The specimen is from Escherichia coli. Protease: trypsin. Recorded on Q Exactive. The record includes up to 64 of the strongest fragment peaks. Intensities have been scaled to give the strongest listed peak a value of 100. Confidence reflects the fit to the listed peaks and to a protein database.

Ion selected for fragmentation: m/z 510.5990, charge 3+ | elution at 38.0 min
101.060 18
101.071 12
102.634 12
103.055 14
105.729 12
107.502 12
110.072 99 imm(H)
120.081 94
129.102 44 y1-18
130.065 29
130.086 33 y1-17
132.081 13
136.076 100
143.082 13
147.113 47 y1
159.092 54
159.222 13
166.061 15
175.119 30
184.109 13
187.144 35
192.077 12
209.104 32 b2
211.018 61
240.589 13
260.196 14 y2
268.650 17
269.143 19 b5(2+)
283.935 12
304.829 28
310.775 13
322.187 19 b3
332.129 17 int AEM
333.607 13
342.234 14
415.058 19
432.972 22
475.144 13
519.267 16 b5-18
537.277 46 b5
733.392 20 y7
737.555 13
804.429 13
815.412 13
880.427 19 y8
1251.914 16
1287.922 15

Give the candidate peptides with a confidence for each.
AHLNTLM[Oxidation]AEMAALK, 95%